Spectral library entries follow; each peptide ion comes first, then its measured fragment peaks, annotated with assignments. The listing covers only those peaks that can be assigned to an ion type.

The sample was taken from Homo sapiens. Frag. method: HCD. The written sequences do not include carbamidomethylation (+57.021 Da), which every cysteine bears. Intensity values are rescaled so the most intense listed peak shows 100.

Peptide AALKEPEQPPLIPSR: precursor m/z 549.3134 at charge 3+
    1133.630   3.5% = y10
    867.455   25.3% = b8
    850.432   6.1% = b8-NH3
    849.447   4.4% = b8-H2O
    779.476   70.7% = y7
    739.398   18.5% = b7
    721.389   4.0% = b7-H2O
    682.423   92.7% = y6
    610.350   2.8% = b6
    585.371   18.0% = y5
    513.302   16.0% = b5
    495.293   5.0% = b5-H2O
    482.757   2.4% = b9++
    472.288   17.0% = y4
    445.266   3.5% = y8-H2O++
    434.232   4.1% = b8++
    421.281   4.7% = int PPLI
    390.241   100.0% = y7++
    384.258   4.6% = b4
    371.227   3.7% = int LKE
    370.202   3.6% = b7++
    359.203   34.1% = y3
    355.160   10.3% = int PEQ
    342.176   6.2% = y3-NH3
    341.715   27.3% = y6++
    308.196   3.8% = int PPL
    262.150   6.9% = y2
    258.108   2.6% = int EQ
    242.186   4.9% = int LK
    227.102   4.7% = int EP
    211.144   10.3% = int PL
    195.112   2.4% = int PP
    183.149   5.2% = int PL-CO
    175.118   5.6% = y1
    143.081   13.9% = b2
    115.087   12.0% = a2
Probability correct: 0.99